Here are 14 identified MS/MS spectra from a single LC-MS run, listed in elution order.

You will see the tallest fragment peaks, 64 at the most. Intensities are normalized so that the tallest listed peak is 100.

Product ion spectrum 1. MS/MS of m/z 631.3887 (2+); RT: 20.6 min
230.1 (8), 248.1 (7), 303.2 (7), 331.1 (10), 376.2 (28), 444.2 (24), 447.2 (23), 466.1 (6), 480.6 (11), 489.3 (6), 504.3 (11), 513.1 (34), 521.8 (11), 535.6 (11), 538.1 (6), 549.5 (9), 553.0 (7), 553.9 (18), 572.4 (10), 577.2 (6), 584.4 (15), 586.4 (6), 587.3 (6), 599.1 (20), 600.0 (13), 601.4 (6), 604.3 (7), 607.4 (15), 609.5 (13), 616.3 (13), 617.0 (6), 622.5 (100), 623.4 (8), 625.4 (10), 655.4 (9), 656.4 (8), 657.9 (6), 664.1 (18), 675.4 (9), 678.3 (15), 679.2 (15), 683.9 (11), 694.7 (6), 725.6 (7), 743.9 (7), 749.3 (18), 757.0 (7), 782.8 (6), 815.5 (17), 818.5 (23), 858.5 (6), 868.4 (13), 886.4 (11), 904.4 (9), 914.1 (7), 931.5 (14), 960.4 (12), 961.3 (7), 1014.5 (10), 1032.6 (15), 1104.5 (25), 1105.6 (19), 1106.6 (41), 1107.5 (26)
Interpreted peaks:
376.2: y1
513.1: y2
584.4: y3
655.4: y4
818.5: y5
931.5: y6
466.1: y6++
331.1: b1
444.2: b2
607.4: b3
678.3: b4
749.3: b5
886.4: b6
868.4: b6-H2O
303.2: a1
858.5: a6
622.5: prec-H2O++
Best hit: [+229.1629]-TIYAAHK[+229.1629] (very strong, 98%)

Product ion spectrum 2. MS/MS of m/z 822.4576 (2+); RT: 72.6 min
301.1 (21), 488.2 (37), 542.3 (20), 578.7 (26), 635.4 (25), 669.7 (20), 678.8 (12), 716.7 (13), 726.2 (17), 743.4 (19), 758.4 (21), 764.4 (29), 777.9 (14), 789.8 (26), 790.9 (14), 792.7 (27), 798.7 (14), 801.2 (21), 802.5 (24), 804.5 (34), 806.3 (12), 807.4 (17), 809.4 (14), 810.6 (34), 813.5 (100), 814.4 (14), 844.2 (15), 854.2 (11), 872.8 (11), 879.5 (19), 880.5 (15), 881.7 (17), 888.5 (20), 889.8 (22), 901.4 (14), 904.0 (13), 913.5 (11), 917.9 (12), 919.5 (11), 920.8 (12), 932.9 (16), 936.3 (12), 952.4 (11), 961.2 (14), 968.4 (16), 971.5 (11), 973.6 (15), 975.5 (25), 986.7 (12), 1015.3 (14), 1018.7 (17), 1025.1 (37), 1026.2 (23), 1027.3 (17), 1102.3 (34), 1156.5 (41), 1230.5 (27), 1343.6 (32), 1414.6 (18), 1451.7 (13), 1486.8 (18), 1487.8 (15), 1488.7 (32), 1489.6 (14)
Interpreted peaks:
488.2: y4
764.4: y6
901.4: y7
1102.3: y9
1230.5: y10
1343.6: y11
301.1: b1
542.3: b3
743.4: b5
1156.5: b8
578.7: b8++
635.4: b9++
726.2: b5-NH3
1451.7: b11-H2O
813.5: prec-H2O++
Best hit: [+229.1629]-ALQSNHFELSLR (very strong, 99%)

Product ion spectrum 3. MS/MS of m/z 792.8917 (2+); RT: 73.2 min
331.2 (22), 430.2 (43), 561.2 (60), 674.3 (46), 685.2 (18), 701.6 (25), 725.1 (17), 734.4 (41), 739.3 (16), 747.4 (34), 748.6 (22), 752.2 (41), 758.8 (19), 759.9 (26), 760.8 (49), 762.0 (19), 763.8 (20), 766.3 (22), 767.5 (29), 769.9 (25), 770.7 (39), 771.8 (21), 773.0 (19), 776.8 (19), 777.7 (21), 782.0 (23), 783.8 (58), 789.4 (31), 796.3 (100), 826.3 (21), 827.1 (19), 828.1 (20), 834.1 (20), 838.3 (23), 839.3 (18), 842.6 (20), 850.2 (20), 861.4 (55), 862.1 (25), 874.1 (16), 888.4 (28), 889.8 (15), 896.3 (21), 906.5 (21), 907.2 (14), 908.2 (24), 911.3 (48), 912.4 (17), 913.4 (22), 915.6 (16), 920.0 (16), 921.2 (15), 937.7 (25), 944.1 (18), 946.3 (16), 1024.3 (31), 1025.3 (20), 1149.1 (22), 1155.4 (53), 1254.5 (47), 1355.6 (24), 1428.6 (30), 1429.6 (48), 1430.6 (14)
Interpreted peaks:
796.3: y6
911.3: y7
1024.3: y8
1155.4: y9
1254.5: y10
331.2: b1
430.2: b2
561.2: b3
674.3: b4
789.4: b5
888.4: b6
783.8: prec-H2O++
912.4: y7 13C
1025.3: y8 13C
Best hit: [+229.1629]-TVMIDVC[+57.0215]TTC[+57.0215]R (very strong, 99%)

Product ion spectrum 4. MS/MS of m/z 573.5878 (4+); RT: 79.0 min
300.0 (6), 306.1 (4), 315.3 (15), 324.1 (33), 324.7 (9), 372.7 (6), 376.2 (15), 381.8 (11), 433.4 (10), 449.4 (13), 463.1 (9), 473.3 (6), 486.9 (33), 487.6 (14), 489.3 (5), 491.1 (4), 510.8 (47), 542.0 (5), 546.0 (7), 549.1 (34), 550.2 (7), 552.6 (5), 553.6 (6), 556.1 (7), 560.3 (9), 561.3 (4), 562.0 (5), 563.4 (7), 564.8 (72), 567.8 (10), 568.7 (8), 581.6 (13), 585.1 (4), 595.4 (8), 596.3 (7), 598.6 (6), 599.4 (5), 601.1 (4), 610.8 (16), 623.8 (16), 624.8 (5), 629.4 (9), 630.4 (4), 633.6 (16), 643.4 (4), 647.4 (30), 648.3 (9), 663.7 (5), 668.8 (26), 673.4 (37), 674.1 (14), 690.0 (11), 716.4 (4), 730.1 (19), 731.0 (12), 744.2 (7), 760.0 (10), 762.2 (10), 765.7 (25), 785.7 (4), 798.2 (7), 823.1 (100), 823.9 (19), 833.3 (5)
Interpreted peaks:
376.2: y1
463.1: y2
647.4: y4
324.1: y4++
762.2: y5
381.8: y5++
833.3: y6
433.4: b3++
623.8: b7++
673.4: b8++
730.1: b9++
765.7: b10++
823.1: b11++
629.4: y4-H2O
595.4: b6++ or y13+++
630.4: y4-H2O 13C
648.3: y4 13C
Best hit: [+229.1629]-DYK[+229.1629]PQVGVIADPSSK[+229.1629] (very strong, 99%)

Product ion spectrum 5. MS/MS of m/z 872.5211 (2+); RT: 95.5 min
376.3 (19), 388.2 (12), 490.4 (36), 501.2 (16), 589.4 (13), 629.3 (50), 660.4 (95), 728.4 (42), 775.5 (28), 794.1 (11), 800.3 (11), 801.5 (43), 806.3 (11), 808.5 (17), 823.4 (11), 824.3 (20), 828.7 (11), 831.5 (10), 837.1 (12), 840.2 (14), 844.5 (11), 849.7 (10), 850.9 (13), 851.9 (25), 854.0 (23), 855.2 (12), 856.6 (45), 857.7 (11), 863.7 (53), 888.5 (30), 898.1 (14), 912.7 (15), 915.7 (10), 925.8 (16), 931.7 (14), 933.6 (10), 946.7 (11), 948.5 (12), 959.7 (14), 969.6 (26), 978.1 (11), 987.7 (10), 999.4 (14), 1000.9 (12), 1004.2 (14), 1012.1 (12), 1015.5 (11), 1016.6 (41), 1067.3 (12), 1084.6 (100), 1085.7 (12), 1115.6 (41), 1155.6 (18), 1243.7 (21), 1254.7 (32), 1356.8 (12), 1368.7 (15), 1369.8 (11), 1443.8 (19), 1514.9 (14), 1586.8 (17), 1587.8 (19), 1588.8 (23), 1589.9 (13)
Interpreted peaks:
376.3: y1
490.4: y2
589.4: y3
660.4: y4
775.5: y5
888.5: y6
1016.6: y7
1115.6: y8
1243.7: y9
1356.8: y10
1443.8: y11
388.2: b2
501.2: b3
629.3: b4
728.4: b5
856.6: b6
969.6: b7
1084.6: b8
1155.6: b9
1254.7: b10
1368.7: b11
863.7: prec-H2O++
857.7: b6 13C
1085.7: b8 13C
1369.8: b11 13C
Best hit: [+229.1629]-ASLQVQLDAVNK[+229.1629] (very strong, 99%)

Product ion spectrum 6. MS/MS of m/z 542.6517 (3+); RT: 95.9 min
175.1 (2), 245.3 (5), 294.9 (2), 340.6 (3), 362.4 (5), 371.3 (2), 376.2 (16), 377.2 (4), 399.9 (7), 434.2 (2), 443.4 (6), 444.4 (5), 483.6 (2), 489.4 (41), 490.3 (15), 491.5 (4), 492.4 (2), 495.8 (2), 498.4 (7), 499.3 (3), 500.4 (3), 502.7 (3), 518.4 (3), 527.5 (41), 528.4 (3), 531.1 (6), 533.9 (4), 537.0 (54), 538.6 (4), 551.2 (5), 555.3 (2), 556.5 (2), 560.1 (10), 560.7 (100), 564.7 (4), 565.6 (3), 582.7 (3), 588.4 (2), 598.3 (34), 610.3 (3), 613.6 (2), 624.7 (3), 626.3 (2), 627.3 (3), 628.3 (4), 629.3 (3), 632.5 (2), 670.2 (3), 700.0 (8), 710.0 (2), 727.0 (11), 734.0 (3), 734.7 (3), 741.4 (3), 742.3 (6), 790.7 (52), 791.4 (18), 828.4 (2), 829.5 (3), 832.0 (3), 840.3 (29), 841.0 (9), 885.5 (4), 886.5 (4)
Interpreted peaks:
175.1: y1
498.4: y4
626.3: y5
828.4: y7
527.5: b3
628.3: b4
537.0: prec-H2O+++
528.4: b3 13C
Best hit: [+229.1629]-TPVTLGSDQPLLR (very strong, 99%)

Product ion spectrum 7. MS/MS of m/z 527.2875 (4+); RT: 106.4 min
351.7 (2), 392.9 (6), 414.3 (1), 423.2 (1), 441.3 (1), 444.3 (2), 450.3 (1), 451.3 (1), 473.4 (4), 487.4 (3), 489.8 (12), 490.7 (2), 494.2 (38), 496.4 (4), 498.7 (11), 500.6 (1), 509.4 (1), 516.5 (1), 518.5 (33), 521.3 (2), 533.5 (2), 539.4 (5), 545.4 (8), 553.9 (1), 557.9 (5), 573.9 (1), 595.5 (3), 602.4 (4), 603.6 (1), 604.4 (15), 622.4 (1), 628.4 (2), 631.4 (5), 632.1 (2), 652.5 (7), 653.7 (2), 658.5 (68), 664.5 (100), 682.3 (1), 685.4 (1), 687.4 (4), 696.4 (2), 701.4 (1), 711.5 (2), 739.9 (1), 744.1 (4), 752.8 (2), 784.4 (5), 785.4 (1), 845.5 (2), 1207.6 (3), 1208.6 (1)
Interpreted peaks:
473.4: y2
602.4: y3
557.9: y8++
631.4: y9++
1207.6: b9
604.4: b9++
696.4: b11++
784.4: y5-H2O
595.5: b9-H2O++
687.4: b11-H2O++
744.1: b12-H2O++
603.6: y3 13C
785.4: y5-H2O 13C
1208.6: b9 13C
Best hit: [+229.1629]-TLPSGC[+57.0215]FNTPSIEK[+229.1629]P (strong, 90%)

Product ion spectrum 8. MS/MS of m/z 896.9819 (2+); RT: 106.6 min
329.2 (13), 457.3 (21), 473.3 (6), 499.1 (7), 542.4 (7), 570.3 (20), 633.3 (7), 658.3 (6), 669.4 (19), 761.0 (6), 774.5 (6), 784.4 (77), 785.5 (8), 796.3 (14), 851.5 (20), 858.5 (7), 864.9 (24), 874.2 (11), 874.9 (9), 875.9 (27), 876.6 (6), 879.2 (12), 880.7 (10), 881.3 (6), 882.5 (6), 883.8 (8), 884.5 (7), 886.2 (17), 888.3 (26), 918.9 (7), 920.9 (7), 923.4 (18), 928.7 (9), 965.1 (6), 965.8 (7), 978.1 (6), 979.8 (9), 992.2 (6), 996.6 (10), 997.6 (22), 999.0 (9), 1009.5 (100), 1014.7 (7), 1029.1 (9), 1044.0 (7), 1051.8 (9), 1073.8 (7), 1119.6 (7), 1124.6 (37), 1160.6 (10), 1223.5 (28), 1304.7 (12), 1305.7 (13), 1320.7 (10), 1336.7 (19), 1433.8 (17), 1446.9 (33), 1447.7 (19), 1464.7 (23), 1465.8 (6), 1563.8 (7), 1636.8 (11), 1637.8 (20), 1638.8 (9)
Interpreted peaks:
473.3: y4
633.3: y5
796.3: y6
1009.5: y8
1124.6: y9
1223.5: y10
1336.7: y11
1464.7: y12
329.2: b1
457.3: b2
570.3: b3
669.4: b4
784.4: b5
997.6: b7
1160.6: b8
1320.7: b9
1433.8: b10
881.3: b6-NH3
542.4: a3
888.3: prec-H2O++
785.5: b5 13C
1465.8: y12 13C
Best hit: [+229.1629]-VQLVDNVYC[+57.0215]IGQR (very strong, 99%)

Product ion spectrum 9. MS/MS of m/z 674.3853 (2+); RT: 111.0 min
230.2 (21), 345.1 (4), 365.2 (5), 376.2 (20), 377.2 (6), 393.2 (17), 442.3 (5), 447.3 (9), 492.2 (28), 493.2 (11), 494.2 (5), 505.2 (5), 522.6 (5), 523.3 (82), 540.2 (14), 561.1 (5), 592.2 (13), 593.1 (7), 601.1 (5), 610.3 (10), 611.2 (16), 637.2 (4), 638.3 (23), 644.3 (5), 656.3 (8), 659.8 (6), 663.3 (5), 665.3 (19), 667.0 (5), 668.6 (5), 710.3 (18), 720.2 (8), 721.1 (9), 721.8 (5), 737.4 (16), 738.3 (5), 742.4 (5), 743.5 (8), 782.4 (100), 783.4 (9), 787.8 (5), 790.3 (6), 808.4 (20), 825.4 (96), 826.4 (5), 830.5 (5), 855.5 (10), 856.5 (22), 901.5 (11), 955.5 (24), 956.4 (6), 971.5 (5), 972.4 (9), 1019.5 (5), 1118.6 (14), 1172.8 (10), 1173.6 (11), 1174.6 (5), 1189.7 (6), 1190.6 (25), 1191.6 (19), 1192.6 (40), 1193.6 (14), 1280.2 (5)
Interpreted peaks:
376.2: y1
523.3: y2
638.3: y3
737.4: y4
808.4: y5
955.5: y6
393.2: b1
540.2: b2
611.2: b3
710.3: b4
825.4: b5
972.4: b6
505.2: y2-H2O
365.2: a1
665.3: prec-H2O++
377.2: y1 13C
738.3: y4 13C
826.4: b5 13C
956.4: y6 13C
Best hit: [+229.1629]-YFAVDFK[+229.1629] (strong, 90%)

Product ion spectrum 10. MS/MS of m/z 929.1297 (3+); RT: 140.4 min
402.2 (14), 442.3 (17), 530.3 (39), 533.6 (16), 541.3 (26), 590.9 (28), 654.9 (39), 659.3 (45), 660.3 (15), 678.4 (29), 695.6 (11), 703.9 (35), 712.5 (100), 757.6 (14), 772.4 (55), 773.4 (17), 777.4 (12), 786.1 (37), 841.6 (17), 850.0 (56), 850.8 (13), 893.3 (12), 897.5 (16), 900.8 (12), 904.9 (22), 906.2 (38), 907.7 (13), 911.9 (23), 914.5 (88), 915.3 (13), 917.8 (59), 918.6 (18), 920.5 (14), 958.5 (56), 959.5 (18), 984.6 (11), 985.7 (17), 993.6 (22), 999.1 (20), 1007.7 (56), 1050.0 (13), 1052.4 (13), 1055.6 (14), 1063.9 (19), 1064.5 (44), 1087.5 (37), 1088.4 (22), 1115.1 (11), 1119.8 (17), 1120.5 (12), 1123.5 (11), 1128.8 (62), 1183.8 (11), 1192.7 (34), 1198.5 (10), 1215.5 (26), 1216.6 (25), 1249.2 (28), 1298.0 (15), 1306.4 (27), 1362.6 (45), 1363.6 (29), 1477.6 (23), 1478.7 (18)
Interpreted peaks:
402.2: y3
530.3: y4
659.3: y5
772.4: y6
958.5: y7
1087.5: y8
1215.5: y9
1362.6: y10
1477.6: y11
917.8: y14++
442.3: b2
541.3: b3
678.4: b4
590.9: b8++
654.9: b9++
712.5: b10++
786.1: b11++
850.0: b12++
914.5: b13++
1007.7: b14++
1063.9: b15++
1128.8: b16++
1192.7: b17++
1249.2: b18++
1306.4: b19++
1198.5: y9-NH3
660.3: y5 13C
773.4: y6 13C
959.5: y7 13C
1088.4: y8 13C
1216.6: y9 13C
1363.6: y10 13C
1478.7: y11 13C
Best hit: [+229.1629]-IVVHC[+57.0215]NNNQDFQEWLEQLNR (very strong, 99%)

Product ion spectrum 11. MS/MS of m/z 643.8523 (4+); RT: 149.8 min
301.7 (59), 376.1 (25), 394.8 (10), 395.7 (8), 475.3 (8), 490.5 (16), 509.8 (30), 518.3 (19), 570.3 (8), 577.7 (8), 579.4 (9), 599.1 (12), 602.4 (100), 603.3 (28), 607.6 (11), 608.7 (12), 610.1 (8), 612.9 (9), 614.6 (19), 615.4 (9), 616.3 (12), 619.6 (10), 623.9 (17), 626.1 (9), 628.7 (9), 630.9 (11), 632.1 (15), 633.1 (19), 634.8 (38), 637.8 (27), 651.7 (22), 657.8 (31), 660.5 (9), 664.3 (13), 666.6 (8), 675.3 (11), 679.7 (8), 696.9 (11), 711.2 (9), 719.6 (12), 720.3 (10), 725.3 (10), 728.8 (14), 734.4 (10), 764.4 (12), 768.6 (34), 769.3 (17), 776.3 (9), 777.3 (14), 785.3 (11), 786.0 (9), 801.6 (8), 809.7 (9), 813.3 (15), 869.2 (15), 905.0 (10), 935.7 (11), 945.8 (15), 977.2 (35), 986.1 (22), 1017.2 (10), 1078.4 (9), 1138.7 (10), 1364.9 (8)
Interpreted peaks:
376.1: y1
602.4: y3
301.7: y3++
664.3: y10++
768.6: y12++
905.0: y15++
764.4: b4
623.9: b9++
728.8: b11++
986.1: b16++
977.2: b16-H2O++
603.3: y3 13C
Best hit: [+229.1629]-FC[+57.0215]QVNTGPLPLLGQSEPEK[+229.1629] (strong, 90%)

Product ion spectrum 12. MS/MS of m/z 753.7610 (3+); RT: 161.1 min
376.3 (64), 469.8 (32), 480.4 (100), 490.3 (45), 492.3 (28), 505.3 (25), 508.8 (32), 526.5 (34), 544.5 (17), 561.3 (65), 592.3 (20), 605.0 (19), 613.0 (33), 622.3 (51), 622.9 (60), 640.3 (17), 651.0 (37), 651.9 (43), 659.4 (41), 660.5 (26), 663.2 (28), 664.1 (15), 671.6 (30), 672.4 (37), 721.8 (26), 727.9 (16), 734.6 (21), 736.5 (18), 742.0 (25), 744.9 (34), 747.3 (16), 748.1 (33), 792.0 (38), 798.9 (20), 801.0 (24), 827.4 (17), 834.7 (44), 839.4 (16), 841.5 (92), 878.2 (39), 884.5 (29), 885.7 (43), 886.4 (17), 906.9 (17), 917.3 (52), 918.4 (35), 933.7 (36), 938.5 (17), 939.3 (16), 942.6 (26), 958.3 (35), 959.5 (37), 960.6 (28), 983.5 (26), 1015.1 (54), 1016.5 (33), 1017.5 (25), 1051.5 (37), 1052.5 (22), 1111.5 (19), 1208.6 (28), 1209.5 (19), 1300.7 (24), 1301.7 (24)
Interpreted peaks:
376.3: y1
505.3: y2
959.5: y6
480.4: y6++
1016.5: y7
622.9: y9++
672.4: y10++
622.3: b11++
1300.7: b12
651.0: b12++
878.2: b16++
942.6: b17++
1111.5: y8-H2O
933.7: b17-H2O++
508.8: b9++ or y7++
960.6: y6 13C
1017.5: y7 13C
1301.7: b12 13C
Best hit: [+229.1629]-SAAGLSSLVDLGPPLM[+15.9949]EK[+229.1629] (strong, 90%)

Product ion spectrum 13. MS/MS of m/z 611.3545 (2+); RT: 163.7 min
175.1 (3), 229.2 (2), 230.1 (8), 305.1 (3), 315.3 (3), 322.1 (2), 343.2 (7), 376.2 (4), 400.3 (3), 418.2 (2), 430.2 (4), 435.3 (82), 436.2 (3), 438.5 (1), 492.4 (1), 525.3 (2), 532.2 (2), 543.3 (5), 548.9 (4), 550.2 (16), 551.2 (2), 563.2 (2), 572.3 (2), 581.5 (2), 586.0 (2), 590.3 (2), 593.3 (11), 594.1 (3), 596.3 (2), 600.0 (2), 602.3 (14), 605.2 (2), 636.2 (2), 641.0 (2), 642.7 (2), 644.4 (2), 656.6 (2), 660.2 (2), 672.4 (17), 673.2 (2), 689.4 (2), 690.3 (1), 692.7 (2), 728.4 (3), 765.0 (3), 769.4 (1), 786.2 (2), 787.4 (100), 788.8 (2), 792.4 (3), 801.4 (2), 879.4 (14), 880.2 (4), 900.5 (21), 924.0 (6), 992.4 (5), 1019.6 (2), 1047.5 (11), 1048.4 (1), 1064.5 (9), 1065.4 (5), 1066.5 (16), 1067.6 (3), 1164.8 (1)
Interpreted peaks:
175.1: y1
322.1: y2
435.3: y3
550.2: y4
792.4: y6
879.4: y7
343.2: b1
430.2: b2
543.3: b3
672.4: b4
787.4: b5
900.5: b6
1047.5: b7
305.1: y2-NH3
418.2: y3-NH3
769.4: b5-H2O
315.3: a1
644.4: a4
602.3: prec-H2O++
436.2: y3 13C
551.2: y4 13C
673.2: b4 13C
880.2: y7 13C
1048.4: b7 13C
Best hit: [+229.1629]-LSLEDLFR (very strong, 99%)

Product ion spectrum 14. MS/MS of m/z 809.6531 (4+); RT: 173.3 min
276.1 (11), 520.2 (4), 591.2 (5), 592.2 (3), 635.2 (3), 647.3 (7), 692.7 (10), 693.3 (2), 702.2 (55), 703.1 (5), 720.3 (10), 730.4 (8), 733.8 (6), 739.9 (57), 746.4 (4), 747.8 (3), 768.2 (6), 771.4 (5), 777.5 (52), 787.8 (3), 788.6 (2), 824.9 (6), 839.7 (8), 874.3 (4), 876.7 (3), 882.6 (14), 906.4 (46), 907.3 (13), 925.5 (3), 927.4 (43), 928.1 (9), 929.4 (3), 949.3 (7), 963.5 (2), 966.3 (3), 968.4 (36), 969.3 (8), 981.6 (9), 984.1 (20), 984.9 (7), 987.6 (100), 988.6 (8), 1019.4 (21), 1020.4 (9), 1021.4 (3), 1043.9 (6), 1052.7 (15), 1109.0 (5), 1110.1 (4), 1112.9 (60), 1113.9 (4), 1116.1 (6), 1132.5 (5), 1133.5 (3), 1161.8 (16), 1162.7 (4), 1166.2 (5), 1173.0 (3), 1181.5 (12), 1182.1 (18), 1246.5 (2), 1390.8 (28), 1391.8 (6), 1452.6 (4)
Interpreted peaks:
276.1: y2
520.2: y4
591.2: y5
720.3: y6
906.4: y7
1019.4: y8
1132.5: y9
635.2: y10++
692.7: y11++
1181.5: y19++
647.3: b3
746.4: b4
874.3: b5
747.8: b10++
984.1: b14++
1052.7: b15++
702.2: b15+++
1109.0: b16++
739.9: b16+++
777.5: b17+++
839.7: b18+++
882.6: b19+++
987.6: b22+++
907.3: y7 13C
1020.4: y8 13C
1133.5: y9 13C
Best hit: [+229.1629]-C[+57.0215]EQVQPGYFRPFLDHLIWEAEDTR (very strong, 99%)

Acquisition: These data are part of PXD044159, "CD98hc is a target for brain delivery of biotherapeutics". The sample analysed here came from Homo sapiens. The peptides come from proteins digested with trypsin. MS2 spectra: CID, acquired on Orbitrap Fusion. Fragment masses are of low resolution, good to about 0.5 m/z.